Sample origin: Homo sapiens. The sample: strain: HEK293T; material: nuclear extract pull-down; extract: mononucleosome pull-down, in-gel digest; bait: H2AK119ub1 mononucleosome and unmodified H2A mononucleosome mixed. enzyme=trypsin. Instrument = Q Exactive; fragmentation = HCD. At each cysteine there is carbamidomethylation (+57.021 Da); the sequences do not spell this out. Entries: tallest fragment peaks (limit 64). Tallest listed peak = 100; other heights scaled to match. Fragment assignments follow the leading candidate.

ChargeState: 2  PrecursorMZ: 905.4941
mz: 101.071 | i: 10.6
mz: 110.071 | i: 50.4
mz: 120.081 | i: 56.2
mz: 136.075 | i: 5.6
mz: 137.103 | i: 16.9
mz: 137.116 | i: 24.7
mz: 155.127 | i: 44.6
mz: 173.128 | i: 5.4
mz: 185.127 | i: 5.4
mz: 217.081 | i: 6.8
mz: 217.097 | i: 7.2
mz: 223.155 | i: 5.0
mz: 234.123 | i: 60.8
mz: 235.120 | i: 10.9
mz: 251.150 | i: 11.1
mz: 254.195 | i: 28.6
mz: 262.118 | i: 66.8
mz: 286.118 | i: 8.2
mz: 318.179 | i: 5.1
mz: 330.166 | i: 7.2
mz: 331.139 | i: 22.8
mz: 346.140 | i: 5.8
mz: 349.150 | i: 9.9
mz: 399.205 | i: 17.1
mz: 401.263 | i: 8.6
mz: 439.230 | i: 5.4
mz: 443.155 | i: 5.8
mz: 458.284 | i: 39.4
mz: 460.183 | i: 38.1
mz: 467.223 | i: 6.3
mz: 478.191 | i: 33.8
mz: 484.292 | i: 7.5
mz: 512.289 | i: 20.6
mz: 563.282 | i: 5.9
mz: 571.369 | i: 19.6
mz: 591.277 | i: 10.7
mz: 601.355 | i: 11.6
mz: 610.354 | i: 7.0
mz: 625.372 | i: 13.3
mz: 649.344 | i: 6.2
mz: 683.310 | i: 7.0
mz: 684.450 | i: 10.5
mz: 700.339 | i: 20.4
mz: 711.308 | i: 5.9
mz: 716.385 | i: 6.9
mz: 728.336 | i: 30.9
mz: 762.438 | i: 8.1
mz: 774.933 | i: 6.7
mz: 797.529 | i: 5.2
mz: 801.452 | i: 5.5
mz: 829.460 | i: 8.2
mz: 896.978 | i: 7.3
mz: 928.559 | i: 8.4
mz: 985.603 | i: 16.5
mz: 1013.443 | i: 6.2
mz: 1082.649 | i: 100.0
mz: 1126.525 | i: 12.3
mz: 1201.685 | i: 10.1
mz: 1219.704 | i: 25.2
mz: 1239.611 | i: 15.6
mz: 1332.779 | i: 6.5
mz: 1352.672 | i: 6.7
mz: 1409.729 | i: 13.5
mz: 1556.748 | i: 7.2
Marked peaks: y1 at 155.127, y2 at 254.195, y3 at 401.263, y4 at 458.284, y5 at 571.369, y6 at 684.450, y7 at 797.529, y9 at 985.603, y10 at 1082.649, y11 at 1219.704, y11^2+ at 610.354, y12 at 1332.779, y14^2+ at 774.933, b2 at 262.118, b3 at 349.150, b4 at 478.191, b5 at 591.277, b6 at 728.336, b9 at 1013.443, b10 at 1126.525, b11 at 1239.611, b13 at 1409.729, y1-H2O at 137.116, b3-H2O at 331.139, b4-H2O at 460.183, b6-NH3 at 711.308, a2 at 234.123, a5 at 563.282, a6 at 700.339, precursor-NH3^2+ at 896.978, int SE at 217.081, int IH-CO at 223.155, int HP at 235.120, int IH at 251.150, int IGF at 318.179, int SEI at 330.166, int PGML at 399.205, int SEIH at 467.223, int PGMLL at 512.289, int PGMLLI at 625.372, imm. H at 110.071, imm. F at 120.081
Possible identities:
1. NFSEIHPGMLLIGFVK(+8) (firm, 99%)
Modified residues: a heavy SILAC label on K16 | Elemental formula: C79[13C]6H132N18[15N]2O21S | Calculated mass: 1808.9739 Da | Intensity explained: 84% | Cleavages seen: 13 of 15 | Stretches of unproven order: N1-F2, G8-M9